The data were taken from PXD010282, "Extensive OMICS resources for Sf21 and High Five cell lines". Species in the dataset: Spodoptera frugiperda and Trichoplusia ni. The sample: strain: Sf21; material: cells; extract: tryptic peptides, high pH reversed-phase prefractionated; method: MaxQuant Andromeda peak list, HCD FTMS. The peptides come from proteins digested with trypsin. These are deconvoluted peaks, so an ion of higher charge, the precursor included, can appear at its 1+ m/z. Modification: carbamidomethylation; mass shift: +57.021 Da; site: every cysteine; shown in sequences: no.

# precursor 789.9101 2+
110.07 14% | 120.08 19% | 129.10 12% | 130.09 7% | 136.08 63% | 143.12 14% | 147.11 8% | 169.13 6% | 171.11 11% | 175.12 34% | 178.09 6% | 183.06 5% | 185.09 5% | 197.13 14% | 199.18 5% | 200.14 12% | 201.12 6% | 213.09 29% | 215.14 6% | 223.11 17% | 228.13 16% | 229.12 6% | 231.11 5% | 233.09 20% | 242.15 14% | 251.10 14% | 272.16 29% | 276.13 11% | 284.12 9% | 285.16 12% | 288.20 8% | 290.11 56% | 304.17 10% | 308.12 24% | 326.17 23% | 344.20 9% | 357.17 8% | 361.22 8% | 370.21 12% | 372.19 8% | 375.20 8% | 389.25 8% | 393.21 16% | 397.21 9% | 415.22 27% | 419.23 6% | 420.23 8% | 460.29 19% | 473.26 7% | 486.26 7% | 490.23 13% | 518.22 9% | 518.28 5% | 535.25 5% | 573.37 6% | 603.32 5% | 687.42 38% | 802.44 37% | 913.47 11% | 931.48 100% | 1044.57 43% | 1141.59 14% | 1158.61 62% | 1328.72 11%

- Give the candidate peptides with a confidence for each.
  1) YSGLNIEDNIATLR, firm

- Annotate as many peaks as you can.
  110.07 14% unknown | 120.08 19% unknown | 129.10 12% unknown | 130.09 7% unknown | 136.08 63% immonium Y | 143.12 14% int GL-28 | 147.11 8% unknown | 169.13 6% unknown | 171.11 11% int GL | 175.12 34% y1 | 178.09 6% unknown | 183.06 5% unknown | 185.09 5% unknown | 197.13 14% int TL-18 | 199.18 5% unknown | 200.14 12% int LN-28 | 201.12 6% unknown | 213.09 29% unknown | 215.14 6% int TL | 223.11 17% a2 | 228.13 16% int LN | 229.12 6% unknown | 231.11 5% unknown | 233.09 20% b2-18 | 242.15 14% unknown | 251.10 14% b2 | 272.16 29% unknown | 276.13 11% unknown | 284.12 9% unknown | 285.16 12% int GLN | 288.20 8% y2 | 290.11 56% b3-18 | 304.17 10% unknown | 308.12 24% b3 | 326.17 23% unknown | 344.20 9% unknown | 357.17 8% unknown | 361.22 8% unknown | 370.21 12% unknown | 372.19 8% int SGLN | 375.20 8% unknown | 389.25 8% y3 | 393.21 16% y7-17^2 | 397.21 9% unknown | 415.22 27% unknown | 419.23 6% unknown | 420.23 8% unknown | 460.29 19% y4 | 473.26 7% unknown | 486.26 7% unknown | 490.23 13% unknown | 518.22 9% unknown | 518.28 5% unknown | 535.25 5% b5 | 573.37 6% y5 | 603.32 5% unknown | 687.42 38% y6 | 802.44 37% y7 | 913.47 11% y8-18 | 931.48 100% y8 | 1044.57 43% y9 | 1141.59 14% y10-17 | 1158.61 62% y10 | 1328.72 11% y12

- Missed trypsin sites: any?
  No missed cleavages.